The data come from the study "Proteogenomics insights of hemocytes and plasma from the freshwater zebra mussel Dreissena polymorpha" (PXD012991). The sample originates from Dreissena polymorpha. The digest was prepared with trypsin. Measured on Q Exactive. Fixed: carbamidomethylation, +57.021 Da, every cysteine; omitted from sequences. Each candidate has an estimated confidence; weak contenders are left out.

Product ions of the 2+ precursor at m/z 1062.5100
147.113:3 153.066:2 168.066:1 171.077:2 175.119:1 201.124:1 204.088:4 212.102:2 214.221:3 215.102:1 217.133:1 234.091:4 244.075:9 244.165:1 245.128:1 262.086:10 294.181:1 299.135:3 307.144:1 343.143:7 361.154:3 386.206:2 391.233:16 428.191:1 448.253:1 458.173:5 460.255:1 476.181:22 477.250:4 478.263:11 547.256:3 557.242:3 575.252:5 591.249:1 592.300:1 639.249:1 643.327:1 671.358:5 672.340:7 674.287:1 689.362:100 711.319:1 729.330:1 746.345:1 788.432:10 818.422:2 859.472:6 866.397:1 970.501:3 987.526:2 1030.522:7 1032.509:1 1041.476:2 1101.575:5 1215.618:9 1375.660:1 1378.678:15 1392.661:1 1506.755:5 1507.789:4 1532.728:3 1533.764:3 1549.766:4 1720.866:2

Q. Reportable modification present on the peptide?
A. Yes, the peptide has carbamylation on K6.

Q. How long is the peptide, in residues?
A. 18 amino acid residues.

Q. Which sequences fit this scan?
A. {"CTVDVK(+43.01)YNNQAVPNSPFK": "90%"}

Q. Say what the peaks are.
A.
y1: 147.113
y2: 294.181
y3: 391.233
y4: 478.263
y5: 592.300
y6: 689.362
y7: 788.432
y8: 859.472
y9: 987.526
y10: 1101.575
y11: 1215.618
y12: 1378.678
y13: 1549.766
b2: 262.086
b3: 361.154
b4: 476.181
b5: 575.252
b6: 746.345
b13: 1532.728
y4-18: 460.255
y6-18: 671.358
y6-17: 672.340
y9-17: 970.501
b2-18: 244.075
b3-18: 343.143
b4-18: 458.173
b5-18: 557.242
b6-17: 729.330
a2: 234.091
a5: 547.256
internal TV: 201.124
internal PN: 212.102
internal VD: 215.102
internal PF-28: 217.133
internal PF: 245.128
internal PNS: 299.135
internal DVK(+43.01): 386.206
internal NNQA: 428.191

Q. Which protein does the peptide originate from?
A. Uncharacterized protein (DPMN_118122, A0A9D4JN80), residues 2748 to 2765.

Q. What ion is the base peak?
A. The ion at m/z 689.362 is y6, corresponding to the last 6 residues (PNSPFK), charge 1+.

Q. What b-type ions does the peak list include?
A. b2, b3, b4, b5, b6 and b13.